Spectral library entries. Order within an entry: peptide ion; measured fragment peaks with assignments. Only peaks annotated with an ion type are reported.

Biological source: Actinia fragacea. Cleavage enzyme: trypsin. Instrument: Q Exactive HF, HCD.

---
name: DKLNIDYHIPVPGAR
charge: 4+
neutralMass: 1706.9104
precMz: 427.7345
peaks:
  110.071: 44  # immonium H
  136.075: 9  # immonium Y
  158.092: 6  # y1-NH3
  169.133: 10  # internal PV-CO
  175.118: 21  # y1
  197.128: 5  # internal PV
  200.618: 42  # y4++
  226.118: 11  # b2-H2O
  244.128: 6  # b2
  286.150: 5  # y3-NH3
  301.128: 5  # internal YH
  303.176: 36  # y3
  310.211: 6  # internal IPV
  357.212: 4  # b3
  383.201: 11  # y4-NH3
  400.228: 100  # y4
  414.211: 5  # internal YHI
  416.154: 7  # internal DYH
  471.254: 6  # b4
  500.246: 39  # b8++
  529.239: 5  # internal IDYH
  556.789: 10  # b9++
  596.349: 6  # y6
  699.362: 5  # b6
  862.426: 14  # b7
  999.482: 16  # b8
Reliability: almost certain

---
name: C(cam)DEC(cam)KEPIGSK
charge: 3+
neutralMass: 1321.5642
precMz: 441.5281
peaks:
  102.055: 15  # immonium E
  129.102: 100  # y1-H2O
  130.086: 17  # y1-NH3
  133.043: 16  # a1
  147.112: 20  # y1
  240.133: 9  # internal IGS-H2O
  251.153: 6  # y5++
  258.144: 6  # internal IGS
  276.063: 6  # b2
  291.165: 17  # y3
  404.248: 8  # y4
  405.105: 9  # b3
  501.301: 19  # y5
Reliability: almost certain

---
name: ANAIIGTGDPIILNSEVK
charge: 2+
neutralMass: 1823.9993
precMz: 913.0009
peaks:
  185.128: 5  # internal AI
  186.086: 31  # b2
  213.086: 8  # internal DP
  257.123: 100  # b3
  299.169: 8  # internal NAI
  342.212: 22  # a4
  353.180: 6  # b4-NH3
  370.206: 46  # b4
  444.206: 6  # internal LNSE
  462.254: 5  # y4
  483.288: 5  # b5
  576.295: 13  # y5
  689.379: 21  # y6
  802.461: 12  # y7
  1012.597: 51  # y9
  1127.624: 6  # y10
  1184.644: 18  # y11
  1285.694: 12  # y12
  1324.703: 6  # y13-H2O
  1325.701: 6  # y13-H2O M+1
  1342.714: 53  # y13
  1437.786: 6  # y14-H2O
  1455.798: 32  # y14
Reliability: almost certain

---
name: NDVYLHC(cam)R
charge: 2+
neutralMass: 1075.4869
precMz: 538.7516
peaks:
  110.072: 36  # immonium H
  136.076: 100  # immonium Y
  175.119: 43  # y1
  202.082: 35  # a2
  230.077: 87  # b2
  329.146: 49  # b3
  335.150: 20  # y2
  472.209: 53  # y3
  585.292: 56  # y4
  748.355: 86  # y5
  847.422: 25  # y6
Reliability: almost certain